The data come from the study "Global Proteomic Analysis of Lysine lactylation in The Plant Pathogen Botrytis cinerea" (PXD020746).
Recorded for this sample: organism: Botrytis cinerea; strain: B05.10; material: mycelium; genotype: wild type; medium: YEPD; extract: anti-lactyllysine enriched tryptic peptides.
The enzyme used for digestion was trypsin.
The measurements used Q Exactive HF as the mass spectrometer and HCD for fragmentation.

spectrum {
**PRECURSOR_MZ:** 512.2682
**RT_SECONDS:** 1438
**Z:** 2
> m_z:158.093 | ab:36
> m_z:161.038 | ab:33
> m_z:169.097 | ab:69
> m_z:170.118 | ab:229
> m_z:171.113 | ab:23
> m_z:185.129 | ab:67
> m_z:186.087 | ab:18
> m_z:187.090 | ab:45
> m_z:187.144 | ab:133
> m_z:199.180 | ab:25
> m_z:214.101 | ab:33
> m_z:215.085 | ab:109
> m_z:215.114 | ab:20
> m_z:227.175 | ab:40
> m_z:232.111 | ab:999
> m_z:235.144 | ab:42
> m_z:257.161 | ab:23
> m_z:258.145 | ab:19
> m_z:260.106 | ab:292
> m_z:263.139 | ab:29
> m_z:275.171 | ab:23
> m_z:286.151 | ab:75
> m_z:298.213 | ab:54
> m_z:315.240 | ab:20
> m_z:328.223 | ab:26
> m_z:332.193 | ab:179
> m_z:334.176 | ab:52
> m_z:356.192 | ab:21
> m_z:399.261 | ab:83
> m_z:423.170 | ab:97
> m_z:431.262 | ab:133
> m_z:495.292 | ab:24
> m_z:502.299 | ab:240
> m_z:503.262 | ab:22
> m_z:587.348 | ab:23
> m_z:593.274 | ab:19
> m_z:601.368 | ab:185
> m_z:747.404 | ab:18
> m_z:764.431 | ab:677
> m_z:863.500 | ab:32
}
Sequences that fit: {"QMYVALNGK": "95%"}
Chemical formula: C45H74N12O13S
Theoretical neutral mass: 1022.5219 Da
Precursor error: -0.1 ppm
Intensity explained: 68%
Neutral mass: 1022.522 Da
Labelled peaks: 431.26 [y4] | 502.30 [y5 +A] | 601.37 [y6 +V] | 764.43 [y7 +Y] | 260.11 [b2 +QM] | 423.17 [b3 +Y] | 593.27 [b5 +VA] | 747.40 [y7-NH3] | 232.11 [a2] | 503.26 [precursor-H2O^2] | 171.11 [int VA] | 185.13 [int AL] | 235.14 [int YV-CO] | 263.14 [int YV] | 334.18 [int YVA] | 356.19 [int ALNG]